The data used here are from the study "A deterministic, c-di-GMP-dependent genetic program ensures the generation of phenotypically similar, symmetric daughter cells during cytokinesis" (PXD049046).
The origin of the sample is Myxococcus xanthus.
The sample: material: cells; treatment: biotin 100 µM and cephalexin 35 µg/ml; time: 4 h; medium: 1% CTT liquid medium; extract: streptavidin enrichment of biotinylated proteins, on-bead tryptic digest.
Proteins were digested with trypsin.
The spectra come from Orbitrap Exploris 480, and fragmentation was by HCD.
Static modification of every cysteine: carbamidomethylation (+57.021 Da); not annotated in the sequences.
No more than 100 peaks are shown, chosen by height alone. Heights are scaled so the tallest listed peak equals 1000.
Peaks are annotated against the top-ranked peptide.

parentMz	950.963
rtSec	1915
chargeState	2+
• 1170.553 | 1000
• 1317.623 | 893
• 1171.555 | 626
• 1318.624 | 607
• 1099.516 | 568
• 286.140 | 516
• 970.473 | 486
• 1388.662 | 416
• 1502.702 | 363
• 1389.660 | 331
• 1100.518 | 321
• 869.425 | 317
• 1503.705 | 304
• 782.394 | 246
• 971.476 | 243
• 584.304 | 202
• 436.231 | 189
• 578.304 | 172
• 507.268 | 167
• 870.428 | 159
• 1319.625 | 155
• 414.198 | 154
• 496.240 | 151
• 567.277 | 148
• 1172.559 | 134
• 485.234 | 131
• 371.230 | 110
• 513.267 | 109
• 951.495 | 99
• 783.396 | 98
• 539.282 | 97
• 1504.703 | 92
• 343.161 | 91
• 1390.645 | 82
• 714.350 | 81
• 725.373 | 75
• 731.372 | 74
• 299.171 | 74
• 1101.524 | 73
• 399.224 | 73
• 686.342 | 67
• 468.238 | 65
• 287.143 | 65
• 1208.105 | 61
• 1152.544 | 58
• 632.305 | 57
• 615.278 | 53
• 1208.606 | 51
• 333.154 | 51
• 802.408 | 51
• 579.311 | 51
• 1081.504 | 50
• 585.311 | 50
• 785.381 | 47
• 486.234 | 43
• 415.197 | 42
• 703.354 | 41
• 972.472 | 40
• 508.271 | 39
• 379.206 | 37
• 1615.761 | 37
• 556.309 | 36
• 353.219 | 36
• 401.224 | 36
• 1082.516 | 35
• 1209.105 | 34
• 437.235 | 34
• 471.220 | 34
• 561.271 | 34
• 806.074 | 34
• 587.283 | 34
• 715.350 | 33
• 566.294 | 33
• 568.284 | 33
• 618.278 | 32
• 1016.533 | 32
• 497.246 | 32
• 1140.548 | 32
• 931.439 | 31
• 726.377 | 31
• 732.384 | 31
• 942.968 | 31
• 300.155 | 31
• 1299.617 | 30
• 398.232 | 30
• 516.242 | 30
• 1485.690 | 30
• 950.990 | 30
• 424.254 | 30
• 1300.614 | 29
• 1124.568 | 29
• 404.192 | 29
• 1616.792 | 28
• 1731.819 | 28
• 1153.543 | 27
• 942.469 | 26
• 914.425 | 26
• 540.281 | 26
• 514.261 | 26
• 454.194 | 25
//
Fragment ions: 379.206 y3 | 436.231 y4 | 507.268 y5 | 578.304 y6 | 725.373 y7 | 782.394 y8 | 869.425 y9 | 970.473 y10 | 1099.516 y11 | 1170.553 y12 | 1317.623 y13 | 1388.662 y14 | 1502.702 y15 | 286.140 b3 | 399.224 b4 | 513.267 b5 | 584.304 b6 | 731.372 b7 | 802.408 b8 | 1081.504 y11-H2O | 1152.544 y12-H2O | 1299.617 y13-H2O | 496.240 b5-NH3 | 566.294 b6-H2O | 567.277 b6-NH3 | 714.350 b7-NH3 | 785.381 b8-NH3 | 914.425 b9-NH3 | 371.230 a4 | 556.309 a6 | 299.171 int(LNA) | 300.155 int(ADL) | 333.154 int(NAF) | 343.161 int(DLN) | 404.192 int(NAFA) | 414.198 int(ADLN) | 287.143 b3 isotope | 415.197 int(ADLN) isotope | 437.235 y4 isotope | 497.246 b5-NH3 isotope | 508.271 y5 isotope | 568.284 b6-NH3 isotope | 579.311 y6 isotope | 585.311 b6 isotope | 715.350 b7-NH3 isotope | 726.377 y7 isotope | 783.396 y8 isotope | 870.428 y9 isotope | 971.476 y10 isotope | 972.472 y10 2nd isotope | 1082.516 y11-H2O isotope | 1100.518 y11 isotope | 1101.524 y11 2nd isotope | 1153.543 y12-H2O isotope | 1171.555 y12 isotope | 1172.559 y12 2nd isotope | 1300.614 y13-H2O isotope | 1318.624 y13 isotope | 1319.625 y13 2nd isotope | 1389.660 y14 isotope | 1503.705 y15 isotope | 1504.703 y15 2nd isotope
Suggested sequence: VADLNAFAETSGFAAGFGR
Confidence: high, 99%
PTMs: none
Theoretical neutral mass: 1899.9115 Da
Intensity explained: 87%
Observed mass: 1899.911 Da
Order taken from the database: V1-D3, F17-R19